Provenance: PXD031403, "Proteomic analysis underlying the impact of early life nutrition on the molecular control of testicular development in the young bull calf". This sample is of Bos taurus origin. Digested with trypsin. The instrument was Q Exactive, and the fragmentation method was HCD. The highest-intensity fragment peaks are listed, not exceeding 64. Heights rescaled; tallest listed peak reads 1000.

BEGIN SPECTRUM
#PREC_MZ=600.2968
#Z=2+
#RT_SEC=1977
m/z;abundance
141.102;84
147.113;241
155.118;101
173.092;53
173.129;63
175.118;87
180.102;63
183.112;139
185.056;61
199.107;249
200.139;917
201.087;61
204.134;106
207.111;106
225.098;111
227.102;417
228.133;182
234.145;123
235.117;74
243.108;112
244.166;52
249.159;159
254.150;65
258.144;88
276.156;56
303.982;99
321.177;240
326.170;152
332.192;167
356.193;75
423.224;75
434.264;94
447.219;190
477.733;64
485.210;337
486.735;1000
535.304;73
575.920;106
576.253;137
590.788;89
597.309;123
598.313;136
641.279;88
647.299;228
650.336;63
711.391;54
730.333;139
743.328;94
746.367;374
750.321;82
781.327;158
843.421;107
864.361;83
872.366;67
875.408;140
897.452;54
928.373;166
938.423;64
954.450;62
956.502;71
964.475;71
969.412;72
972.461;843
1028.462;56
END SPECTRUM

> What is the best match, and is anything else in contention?
NIPEVAEN[+0.9840]GAGK (0.98)

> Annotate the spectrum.
147.113 = y(1)+, 173.092 = internal-AE-CO, 199.107 = internal-PE-CO, 200.139 = a(2)+, 201.087 = internal-AE, 204.134 = y(2)+, 227.102 = internal-PE, 228.133 = b(2)+, 258.144 = y(3)-NH3+, 326.170 = internal-PEV, 332.192 = y(4)+, 447.219 = y(5)+, 477.733 = y(10)-H2O++, 486.735 = y(10)++, 641.279 = internal-PEVAEN[+0.9840], 647.299 = y(7)+, 746.367 = y(8)+, 875.408 = y(9)+, 954.450 = y(10)-H2O+, 972.461 = y(10)+

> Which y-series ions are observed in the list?
y1, y2, y4, y5, y7, y8, y9 and y10.